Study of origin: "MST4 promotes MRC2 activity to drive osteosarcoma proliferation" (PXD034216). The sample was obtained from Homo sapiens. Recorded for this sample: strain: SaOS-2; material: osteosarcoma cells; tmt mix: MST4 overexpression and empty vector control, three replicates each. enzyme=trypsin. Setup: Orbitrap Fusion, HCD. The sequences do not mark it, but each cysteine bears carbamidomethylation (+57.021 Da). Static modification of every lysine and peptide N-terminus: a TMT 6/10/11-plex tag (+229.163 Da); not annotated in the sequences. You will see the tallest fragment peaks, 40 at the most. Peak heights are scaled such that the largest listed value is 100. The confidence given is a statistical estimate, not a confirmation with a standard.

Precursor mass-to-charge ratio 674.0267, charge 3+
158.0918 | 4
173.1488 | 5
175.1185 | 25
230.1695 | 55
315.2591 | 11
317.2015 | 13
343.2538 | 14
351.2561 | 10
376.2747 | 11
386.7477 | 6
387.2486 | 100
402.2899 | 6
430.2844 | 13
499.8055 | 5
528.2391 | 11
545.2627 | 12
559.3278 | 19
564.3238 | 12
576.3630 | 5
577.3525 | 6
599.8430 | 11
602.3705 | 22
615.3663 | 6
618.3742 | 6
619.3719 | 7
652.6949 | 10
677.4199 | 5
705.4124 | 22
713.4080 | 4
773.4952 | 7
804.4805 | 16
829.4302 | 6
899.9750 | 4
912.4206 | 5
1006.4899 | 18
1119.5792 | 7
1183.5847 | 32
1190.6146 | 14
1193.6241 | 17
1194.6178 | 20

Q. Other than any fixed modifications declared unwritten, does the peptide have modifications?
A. Yes. Reportable: oxidation on M12.

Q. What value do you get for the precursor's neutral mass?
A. First m/z − 1.00728, then × 3: 2019.058 Da.

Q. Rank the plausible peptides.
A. KADPQEAINCLM(+15.99)R (secure)

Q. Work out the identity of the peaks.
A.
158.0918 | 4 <y1-NH3>
173.1488 | 5 <?>
175.1185 | 25 <y1>
230.1695 | 55 <tag ion>
315.2591 | 11 <?>
317.2015 | 13 <?>
343.2538 | 14 <?>
351.2561 | 10 <?>
376.2747 | 11 <?>
386.7477 | 6 <?>
387.2486 | 100 <b3^2>
402.2899 | 6 <?>
430.2844 | 13 <?>
499.8055 | 5 <b5^2>
528.2391 | 11 <?>
545.2627 | 12 <?>
559.3278 | 19 <?>
564.3238 | 12 <b6^2>
576.3630 | 5 <?>
577.3525 | 6 <?>
599.8430 | 11 <b7^2>
602.3705 | 22 <?>
615.3663 | 6 <?>
618.3742 | 6 <?>
619.3719 | 7 <?>
652.6949 | 10 <precursor-CH4SO^3>
677.4199 | 5 <?>
705.4124 | 22 <?>
713.4080 | 4 <b9^2>
773.4952 | 7 <b3>
804.4805 | 16 <?>
829.4302 | 6 <y7-CH4SO>
899.9750 | 4 <?>
912.4206 | 5 <?>
1006.4899 | 18 <?>
1119.5792 | 7 <?>
1183.5847 | 32 <y10-CH4SO>
1190.6146 | 14 <?>
1193.6241 | 17 <?>
1194.6178 | 20 <?>